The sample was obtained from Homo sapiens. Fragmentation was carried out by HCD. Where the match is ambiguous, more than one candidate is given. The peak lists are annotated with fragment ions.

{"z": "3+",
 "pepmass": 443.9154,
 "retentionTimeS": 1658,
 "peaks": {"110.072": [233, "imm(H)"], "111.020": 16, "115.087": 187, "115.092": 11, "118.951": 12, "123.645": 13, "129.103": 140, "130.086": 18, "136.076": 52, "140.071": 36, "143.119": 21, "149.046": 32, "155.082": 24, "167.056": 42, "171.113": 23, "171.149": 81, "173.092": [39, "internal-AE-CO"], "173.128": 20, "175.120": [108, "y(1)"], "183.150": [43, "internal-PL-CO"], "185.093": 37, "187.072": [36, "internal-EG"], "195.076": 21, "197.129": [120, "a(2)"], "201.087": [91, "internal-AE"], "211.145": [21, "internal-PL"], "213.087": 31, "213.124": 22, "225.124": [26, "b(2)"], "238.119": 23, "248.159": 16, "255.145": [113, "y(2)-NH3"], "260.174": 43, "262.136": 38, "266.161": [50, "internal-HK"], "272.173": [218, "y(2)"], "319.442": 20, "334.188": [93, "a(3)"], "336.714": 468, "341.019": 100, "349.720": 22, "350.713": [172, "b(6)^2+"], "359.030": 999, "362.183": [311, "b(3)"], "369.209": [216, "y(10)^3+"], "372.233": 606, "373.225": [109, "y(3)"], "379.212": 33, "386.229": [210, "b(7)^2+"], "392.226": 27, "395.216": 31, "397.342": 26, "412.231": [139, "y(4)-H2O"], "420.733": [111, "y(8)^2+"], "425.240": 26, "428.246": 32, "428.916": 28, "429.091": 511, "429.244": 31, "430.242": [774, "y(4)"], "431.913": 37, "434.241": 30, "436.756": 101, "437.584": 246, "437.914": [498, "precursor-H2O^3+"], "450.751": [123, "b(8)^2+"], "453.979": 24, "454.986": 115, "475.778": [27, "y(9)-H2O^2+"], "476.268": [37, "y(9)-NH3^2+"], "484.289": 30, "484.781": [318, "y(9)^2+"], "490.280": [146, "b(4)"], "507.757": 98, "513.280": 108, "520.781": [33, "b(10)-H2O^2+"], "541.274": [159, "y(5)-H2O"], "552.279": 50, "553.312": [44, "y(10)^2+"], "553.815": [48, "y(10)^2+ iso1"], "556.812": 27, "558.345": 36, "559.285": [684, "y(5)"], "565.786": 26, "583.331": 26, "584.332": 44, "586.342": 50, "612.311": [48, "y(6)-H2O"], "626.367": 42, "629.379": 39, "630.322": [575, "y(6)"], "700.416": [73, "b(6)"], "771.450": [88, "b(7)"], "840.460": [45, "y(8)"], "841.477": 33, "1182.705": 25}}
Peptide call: [Gln->pyro-Glu]-QLHKPLAEGTPR (very strong, 99%)
Modified residues: cyclisation to pyroglutamate on the N-terminus; Chemical formula: C59H96N18O17; Theoretical neutral mass: 1328.7201 Da; Precursor mass error: +3.2 ppm; Bonds covered: 9 of 11; Source protein: DNA-binding protein Ikaros (IKZF1, Q13422); Protein positions: 349-360; Protein's organism: Homo sapiens; Precursor neutral mass: 1328.724 Da; Order not shown by the fragments: Q1-L2, P5-L6